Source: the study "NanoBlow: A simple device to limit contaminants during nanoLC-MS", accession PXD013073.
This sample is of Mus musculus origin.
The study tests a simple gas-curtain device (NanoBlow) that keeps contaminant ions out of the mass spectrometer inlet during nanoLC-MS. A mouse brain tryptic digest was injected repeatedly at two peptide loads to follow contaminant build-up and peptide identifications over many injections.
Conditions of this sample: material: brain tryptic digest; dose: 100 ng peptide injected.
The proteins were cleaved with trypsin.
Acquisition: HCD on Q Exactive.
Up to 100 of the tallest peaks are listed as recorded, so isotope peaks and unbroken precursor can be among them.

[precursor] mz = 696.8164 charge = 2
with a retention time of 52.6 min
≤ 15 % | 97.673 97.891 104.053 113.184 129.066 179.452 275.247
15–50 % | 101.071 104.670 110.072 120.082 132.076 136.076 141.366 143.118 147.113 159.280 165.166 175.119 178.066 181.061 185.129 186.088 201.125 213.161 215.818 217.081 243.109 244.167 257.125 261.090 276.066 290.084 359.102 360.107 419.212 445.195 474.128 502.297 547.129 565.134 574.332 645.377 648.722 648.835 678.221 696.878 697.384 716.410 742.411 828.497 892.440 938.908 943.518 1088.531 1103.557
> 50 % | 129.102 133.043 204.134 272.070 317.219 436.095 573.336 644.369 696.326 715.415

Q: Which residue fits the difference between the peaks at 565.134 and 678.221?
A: The two peaks differ by 113.087; this matches leucine or isoleucine (L/I), residue mass 113.084.

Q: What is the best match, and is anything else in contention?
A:
#1 (ac)-SC(cam)C(cam)DLAAAGQLGK (prob. 0.99)

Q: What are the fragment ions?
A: y7 (644.369), b2-H2O (272.070), y8 (715.415), y2 (204.134), Imm-C(cam) (133.043), int. C(cam)C(cam)D (436.095), y6 (573.336), y3 (317.219), y1-H2O (129.102), b4 (565.134), y5 (502.297), y1 (147.113), y10 (943.518), b5 (678.221), int. C(cam)D (276.066), Imm-Q (101.071), b4-H2O (547.129), y7 13C (645.377), y11 (1103.557), int. AGQ (257.125), y9 (828.497), int. GQ (186.088), b2 (290.084), int. LA (185.129), int. AG (129.066)

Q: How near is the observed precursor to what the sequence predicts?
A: Theory gives m/z 696.8159; the error is then +0.7 ppm.

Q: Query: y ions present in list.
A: y1, y2, y3, y5, y6, y7, y8, y9, y10 and y11.